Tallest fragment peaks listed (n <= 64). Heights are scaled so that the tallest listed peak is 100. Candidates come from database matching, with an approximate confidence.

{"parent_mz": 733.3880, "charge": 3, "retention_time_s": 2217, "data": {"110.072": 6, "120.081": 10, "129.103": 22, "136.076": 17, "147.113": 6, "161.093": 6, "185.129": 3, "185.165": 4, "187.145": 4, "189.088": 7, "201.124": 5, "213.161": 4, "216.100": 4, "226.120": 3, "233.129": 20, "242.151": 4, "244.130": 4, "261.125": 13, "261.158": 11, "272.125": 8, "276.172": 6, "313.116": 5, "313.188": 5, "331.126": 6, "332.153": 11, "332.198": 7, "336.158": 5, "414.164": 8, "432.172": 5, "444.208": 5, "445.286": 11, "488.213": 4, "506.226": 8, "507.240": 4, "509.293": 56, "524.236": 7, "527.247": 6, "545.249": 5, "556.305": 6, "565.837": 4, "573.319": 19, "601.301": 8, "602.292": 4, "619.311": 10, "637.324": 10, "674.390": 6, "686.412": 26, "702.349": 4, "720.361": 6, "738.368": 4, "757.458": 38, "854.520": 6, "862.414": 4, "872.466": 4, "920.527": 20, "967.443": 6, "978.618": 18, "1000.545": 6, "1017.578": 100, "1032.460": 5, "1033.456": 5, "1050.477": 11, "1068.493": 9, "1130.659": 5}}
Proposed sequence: TSTYALTNDTLPYALQIANK [confident, 99%]
Formula: C98H156N24O33
Calculated monoisotopic mass: 2197.1267 Da
Mass error: +7.0 ppm
Matched intensity: 76%
Bonds covered: 14 of 19
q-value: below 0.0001
Source protein: Alanine dehydrogenase (ald, Q6LX40)
Position in protein: 309-328
Taxon: Methanococcus maripaludis
Residues whose order the peaks leave open: T1-S2, T3-A5, N8-D9, L15-Q16
Matched peaks: 129.103 y1-18; 136.076 immonium Y; 147.113 y1; 161.093 a2; 185.129 int. AL; 189.088 b2; 216.100 int. TN; 233.129 int. PY-28; 242.151 int. LQ; 244.130 y2-17; 261.125 int. PY; 261.158 y2; 272.125 b3-18; 313.116 int. TND-18; 313.188 int. ALQ; 331.126 int. TND; 332.198 y3; 336.158 int. TYA; 432.172 int. TNDT; 444.208 int. LTND; 445.286 y4; 506.226 b5-18; 509.293 y9^2+; 524.236 b5; 556.305 y5-17; 565.837 y10^2+; 619.311 b6-18; 637.324 b6; 686.412 y6; 720.361 b7-18; 738.368 b7; 757.458 y7; 920.527 y8; 967.443 b9; 1000.545 y9-17; 1017.578 y9; 1050.477 b10-18; 1068.493 b10; 1130.659 y10

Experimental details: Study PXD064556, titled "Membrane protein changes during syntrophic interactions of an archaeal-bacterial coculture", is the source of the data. The study covers Nitratidesulfovibrio vulgaris str. Hildenborough and Methanococcus maripaludis S2. The sample: material: whole cells; medium: CCMA medium, anaerobic, 37 °C; time: stationary phase. Proteolytic enzyme: trypsin. Mass spectrometer Orbitrap Exploris 480, fragmentation HCD.